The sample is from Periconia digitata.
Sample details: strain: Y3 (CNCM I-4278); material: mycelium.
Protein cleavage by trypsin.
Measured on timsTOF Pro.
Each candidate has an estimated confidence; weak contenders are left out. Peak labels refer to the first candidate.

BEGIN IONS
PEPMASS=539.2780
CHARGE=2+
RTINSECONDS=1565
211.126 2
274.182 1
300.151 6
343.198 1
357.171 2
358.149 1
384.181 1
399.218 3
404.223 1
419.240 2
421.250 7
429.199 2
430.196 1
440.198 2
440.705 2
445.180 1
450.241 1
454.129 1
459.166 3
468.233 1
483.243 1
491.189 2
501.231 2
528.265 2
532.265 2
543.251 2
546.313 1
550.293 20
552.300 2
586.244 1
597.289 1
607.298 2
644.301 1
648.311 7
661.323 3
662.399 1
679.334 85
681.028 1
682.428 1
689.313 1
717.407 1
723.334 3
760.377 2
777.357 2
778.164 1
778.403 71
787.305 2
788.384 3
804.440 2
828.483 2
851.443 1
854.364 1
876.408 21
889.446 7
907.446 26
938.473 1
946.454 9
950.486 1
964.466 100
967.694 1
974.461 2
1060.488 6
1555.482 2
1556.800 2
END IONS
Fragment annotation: y2+ at 274.18; y3+ at 421.25; y4+ at 550.29; y5+ at 679.33; y6+ at 778.40; y7+ at 907.45; y8+ at 964.47; b3+ at 300.15; b4+ at 399.22; b5+ at 528.27; y3-NH3+ at 404.22; y5-H2O+ at 661.32; y6-H2O+ at 760.38; y7-H2O+ at 889.45; y8-H2O+ at 946.45
Suggested sequence: LGEVEEFVR
Posterior probability: 99%
PTMs: none
Mass error: -8.1 ppm
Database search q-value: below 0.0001
Protein's organism: Periconia digitata
Precursor neutral mass: 1076.541 Da
Order taken from the database: V8-R9